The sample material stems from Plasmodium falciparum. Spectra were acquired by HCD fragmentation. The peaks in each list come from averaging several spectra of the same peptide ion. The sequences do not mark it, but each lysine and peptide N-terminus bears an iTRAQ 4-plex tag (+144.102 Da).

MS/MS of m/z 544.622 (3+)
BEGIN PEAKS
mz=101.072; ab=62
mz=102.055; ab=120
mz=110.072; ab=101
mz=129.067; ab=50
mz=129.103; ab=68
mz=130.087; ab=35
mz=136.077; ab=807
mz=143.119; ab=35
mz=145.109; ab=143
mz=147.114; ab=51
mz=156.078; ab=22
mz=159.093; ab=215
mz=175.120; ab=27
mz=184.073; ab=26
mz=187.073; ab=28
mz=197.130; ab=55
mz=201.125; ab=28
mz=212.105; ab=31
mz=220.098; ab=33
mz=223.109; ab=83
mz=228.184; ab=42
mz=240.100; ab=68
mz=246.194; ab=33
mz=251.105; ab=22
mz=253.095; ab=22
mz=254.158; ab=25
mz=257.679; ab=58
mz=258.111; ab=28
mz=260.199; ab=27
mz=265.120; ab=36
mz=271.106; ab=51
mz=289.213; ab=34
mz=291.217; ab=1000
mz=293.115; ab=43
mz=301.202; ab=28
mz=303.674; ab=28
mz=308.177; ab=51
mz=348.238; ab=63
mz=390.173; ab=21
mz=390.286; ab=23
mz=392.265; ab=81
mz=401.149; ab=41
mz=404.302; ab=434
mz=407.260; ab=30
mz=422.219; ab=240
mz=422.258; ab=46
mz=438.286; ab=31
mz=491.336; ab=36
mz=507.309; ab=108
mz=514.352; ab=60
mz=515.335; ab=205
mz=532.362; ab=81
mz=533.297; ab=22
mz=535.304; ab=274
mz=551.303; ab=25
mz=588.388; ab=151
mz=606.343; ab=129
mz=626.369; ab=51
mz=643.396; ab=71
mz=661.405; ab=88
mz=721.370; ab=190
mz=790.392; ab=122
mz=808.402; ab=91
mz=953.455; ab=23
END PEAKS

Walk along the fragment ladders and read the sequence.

Given a precursor m/z of 544.622 and a charge of 3+, the neutral mass equals 1630.844 Da.

y series | from C-terminus | start H2O + H+ (19.018):
y1 291.217: +272.199 = K(+144.10)
y2 404.302: +113.085 = L/I
y3 532.362: +128.060 = Q
y4 661.405: +129.043 = E
From the last y ion to the whole peptide (MH+): 970.45 = a stretch that the mass alone does not identify

In the b series, reading runs from the N-terminus and begins at a proton (1.007):
b1 308.177: +307.170 = Y with the terminal +144.10
b2 422.219: +114.042 = N
b3 535.304: +113.085 = L/I
b4 606.343: +71.039 = A
b5 721.370: +115.027 = D
b6 808.402: +87.032 = S

Given the precursor mass, the b ion at 808.402 and the y ion at 661.405 break bonds that are 163.05 apart: Y

YNIADSYEQLK matches; calculated mass 1630.845 Da. These steps cannot tell L from I.

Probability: 0.99
Matched peaks:
291.217 → y1
404.302 → y2
532.362 → y3
661.405 → y4
308.177 → b1
422.219 → b2
535.304 → b3
606.343 → b4
721.370 → b5
808.402 → b6
514.352 → y3-H2O
515.335 → y3-NH3
643.396 → y4-H2O
790.392 → b6-H2O
953.455 → b7-H2O
507.309 → a3
187.073 → internal-AD
223.109 → internal-SY-CO
240.100 → internal-EQ-H2O
251.105 → internal-SY
258.111 → internal-EQ
265.120 → internal-YE-CO
293.115 → internal-YE
101.072 → Imm-Q
102.055 → Imm-E
136.077 → Imm-Y
145.109 → intact tag